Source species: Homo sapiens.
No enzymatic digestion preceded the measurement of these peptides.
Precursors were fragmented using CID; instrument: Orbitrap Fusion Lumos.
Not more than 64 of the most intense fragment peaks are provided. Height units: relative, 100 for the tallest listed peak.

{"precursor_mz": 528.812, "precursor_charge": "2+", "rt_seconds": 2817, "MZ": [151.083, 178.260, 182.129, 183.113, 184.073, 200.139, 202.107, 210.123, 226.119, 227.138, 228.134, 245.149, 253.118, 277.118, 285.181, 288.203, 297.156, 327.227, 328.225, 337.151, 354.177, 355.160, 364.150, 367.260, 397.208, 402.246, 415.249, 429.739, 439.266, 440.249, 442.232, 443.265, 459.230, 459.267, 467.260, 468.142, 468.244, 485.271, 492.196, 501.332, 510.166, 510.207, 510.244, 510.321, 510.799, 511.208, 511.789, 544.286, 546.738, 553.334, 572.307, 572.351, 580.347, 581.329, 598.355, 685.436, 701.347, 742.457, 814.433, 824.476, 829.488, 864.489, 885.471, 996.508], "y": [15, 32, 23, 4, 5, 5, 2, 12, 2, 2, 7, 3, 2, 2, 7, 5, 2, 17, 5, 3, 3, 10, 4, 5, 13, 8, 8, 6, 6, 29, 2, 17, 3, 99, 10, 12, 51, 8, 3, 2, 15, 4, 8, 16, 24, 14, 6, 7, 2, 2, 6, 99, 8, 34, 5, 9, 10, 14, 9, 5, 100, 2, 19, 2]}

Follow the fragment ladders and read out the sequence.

Precursor: m/z 528.812; charge: 2+; neutral mass: 1055.609 Da.

y-ion series, C-terminus onward, starting at 19.018 (water plus a proton):
y2 288.203: +269.185 = a gap consistent with L/I + R
y3 402.246: +114.043 = N
y4 459.267: +57.021 = G
y5 572.351: +113.084 = L/I
y6 685.436: +113.085 = L/I
y7 742.457: +57.021 = G
y8 829.488: +87.031 = S
The gap from the last y ion to the whole peptide (MH+) is 227.13, which corresponds to a gap consistent with A + R, or L/I + N, or Q + V

Stepping through the b ions from the N-terminus, beginning from a proton (1.007):
b2 228.134: +227.127 = a gap consistent with A + R, or L/I + N, or Q + V
b? 485.271: +257.137 = a gap consistent with E + K, or R + T
b? 598.355: +113.084 = L/I

What the steps support is <227.127>SGLLGN<269.185>; they leave the rest open. I and L are not distinguished.

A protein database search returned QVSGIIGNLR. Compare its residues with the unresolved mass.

QV weighs 227.127, for the gap of 227.127.
LR weighs 269.185, for the gap of 269.185.
Calculated mass 1055.609 Da; observed 1055.609 Da.

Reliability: 0.99
Peak labels: a2 (200.139), b2-H2O (210.123), b2 (228.134), y2 (288.203), b3-H2O (297.156), b4-H2O (354.177), b4-NH3 (355.160), y3 (402.246), y8^2 (415.249), y4 (459.267), b5-H2O (467.260), b5-NH3 (468.244), b5 (485.271), y5 (572.351), b6-H2O (580.347), b6-NH3 (581.329), b6 (598.355), y6 (685.436), y7 (742.457), y8 (829.488), b9-H2O (864.489)
Further peaks fit a co-eluting peptide: ATALEYVYK/2 at m/z 529.28, with y4 (572.307), y5 (701.347), y6 (814.433), y7 (885.471)